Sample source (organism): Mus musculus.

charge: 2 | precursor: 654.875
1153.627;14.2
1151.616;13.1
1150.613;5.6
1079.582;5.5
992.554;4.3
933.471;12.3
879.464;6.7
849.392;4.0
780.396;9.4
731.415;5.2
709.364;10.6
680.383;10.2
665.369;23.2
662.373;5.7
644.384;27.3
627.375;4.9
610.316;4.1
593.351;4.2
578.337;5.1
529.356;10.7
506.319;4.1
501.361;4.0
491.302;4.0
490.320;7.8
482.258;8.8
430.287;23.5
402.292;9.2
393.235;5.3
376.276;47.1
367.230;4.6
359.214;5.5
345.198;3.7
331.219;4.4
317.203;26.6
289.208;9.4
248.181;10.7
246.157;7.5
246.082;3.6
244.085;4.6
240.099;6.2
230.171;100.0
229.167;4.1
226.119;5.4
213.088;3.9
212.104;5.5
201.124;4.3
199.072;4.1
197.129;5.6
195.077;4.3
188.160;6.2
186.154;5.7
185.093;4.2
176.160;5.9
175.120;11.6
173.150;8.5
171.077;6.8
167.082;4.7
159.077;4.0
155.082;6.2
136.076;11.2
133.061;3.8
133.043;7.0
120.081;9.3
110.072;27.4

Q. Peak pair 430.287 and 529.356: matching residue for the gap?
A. Peak-to-peak difference 99.069; matches valine (V), residue mass 99.068.

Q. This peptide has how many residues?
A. 8 residues.

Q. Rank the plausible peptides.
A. {"(tmt)-SLVN(deam)SSDK(tmt)": 0.99}

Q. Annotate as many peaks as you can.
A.
230.171: whole tag
289.208: a1
317.203: b1
376.276: y1
402.292: a2
430.287: b2
491.302: y2
501.361: a3
529.356: b3
578.337: y3
644.384: b4
665.369: y4
731.415: b5
780.396: y5
879.464: y6
933.471: b7
992.554: y7

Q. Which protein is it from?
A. CMP-N-acetylneuraminate-poly-alpha-2,8-sialyltransferase (St8sia4, Q64692), residues 47 to 54.

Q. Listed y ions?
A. y1, y2, y3, y4, y5, y6 and y7.

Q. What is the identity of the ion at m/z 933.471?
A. At m/z 933.471 the ion is b7, which denotes the first 7 residues (SLVNSSD), charge 1+.

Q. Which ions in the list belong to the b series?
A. b1, b2, b3, b4, b5 and b7.